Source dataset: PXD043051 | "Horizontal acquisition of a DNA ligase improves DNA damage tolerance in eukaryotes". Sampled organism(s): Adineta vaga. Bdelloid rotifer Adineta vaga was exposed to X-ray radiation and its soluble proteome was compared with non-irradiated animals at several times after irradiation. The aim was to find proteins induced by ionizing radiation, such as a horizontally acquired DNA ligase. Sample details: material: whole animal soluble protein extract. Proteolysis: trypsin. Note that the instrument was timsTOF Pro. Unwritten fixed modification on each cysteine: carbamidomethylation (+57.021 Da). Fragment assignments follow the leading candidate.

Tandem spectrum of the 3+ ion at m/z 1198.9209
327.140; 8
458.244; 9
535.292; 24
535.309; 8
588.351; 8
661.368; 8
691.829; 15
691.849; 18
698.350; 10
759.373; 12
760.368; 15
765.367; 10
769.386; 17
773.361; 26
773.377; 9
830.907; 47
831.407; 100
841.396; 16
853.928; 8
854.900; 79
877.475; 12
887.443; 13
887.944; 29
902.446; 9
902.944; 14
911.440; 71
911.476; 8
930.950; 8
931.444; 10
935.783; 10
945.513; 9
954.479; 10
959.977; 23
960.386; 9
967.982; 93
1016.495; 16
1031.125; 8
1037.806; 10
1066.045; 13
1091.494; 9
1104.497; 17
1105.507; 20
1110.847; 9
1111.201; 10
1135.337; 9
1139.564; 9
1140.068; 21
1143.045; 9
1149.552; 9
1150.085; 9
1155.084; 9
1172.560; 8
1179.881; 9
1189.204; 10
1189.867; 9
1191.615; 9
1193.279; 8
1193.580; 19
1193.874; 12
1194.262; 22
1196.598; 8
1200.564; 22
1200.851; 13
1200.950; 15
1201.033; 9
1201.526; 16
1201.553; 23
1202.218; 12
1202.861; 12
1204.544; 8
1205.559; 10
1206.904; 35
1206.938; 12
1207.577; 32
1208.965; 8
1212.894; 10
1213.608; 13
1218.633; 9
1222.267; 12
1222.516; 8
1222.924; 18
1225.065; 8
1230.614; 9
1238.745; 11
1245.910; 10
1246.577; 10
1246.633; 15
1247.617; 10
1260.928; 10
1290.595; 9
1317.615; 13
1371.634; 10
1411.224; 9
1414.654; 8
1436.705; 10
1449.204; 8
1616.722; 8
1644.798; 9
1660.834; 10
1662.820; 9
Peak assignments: no ion series assigned
Candidate sequences: none found
Neutral mass: 3593.741 Da